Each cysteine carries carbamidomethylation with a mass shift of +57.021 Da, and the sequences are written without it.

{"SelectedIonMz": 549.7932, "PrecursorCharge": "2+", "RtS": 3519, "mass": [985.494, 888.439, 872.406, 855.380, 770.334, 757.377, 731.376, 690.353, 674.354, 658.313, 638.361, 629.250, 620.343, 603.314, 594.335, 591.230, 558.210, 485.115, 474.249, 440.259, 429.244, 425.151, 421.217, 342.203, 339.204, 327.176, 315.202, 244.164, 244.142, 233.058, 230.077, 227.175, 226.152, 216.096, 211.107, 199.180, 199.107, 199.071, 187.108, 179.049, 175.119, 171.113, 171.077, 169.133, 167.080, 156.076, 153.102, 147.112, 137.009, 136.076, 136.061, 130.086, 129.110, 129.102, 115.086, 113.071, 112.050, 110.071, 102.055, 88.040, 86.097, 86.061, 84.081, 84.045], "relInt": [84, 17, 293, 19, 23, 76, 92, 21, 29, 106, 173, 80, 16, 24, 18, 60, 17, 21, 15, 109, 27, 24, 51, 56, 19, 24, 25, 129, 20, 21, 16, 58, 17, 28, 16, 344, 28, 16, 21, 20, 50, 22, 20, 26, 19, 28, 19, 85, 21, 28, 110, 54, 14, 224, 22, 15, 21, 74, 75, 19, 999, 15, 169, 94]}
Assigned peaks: 84.081 imm. K-NH3, 86.097 imm. L/I, 88.040 imm. D, 129.102 y1-H2O+, 130.086 y1-NH3+, 147.112 y1+, 199.180 a2+, 226.152 y2-H2O+, 227.175 b2+, 230.077 internal ND, 244.164 y2+, 315.202 y3+, 342.203 b3+, 429.244 y4+, 658.313 y6+, 757.377 y7+, 855.380 y8-NH3+, 872.406 y8+, 985.494 y9+
Proposed peptides: {"ILDVNDNAPK": 0.99}
Formula: C47H79N13O17
Precursor error: +0.1 ppm
Matched intensity: 63%
Taxon: Macaca mulatta
Precursor neutral mass: 1097.572 Da
Residues whose order the peaks leave open: N5-D6

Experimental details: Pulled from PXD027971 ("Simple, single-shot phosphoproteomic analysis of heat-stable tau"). Species in the dataset: Macaca mulatta and Rattus norvegicus. Sample conditions: material: dorsolateral prefrontal cortex; time: 19.5 years of age; age group: aged, low tau phosphorylation; extract: heat-stable fraction, TiO2 phosphopeptide enrichment. Proteins were cut into peptides with trypsin. Spectra were acquired on Q Exactive.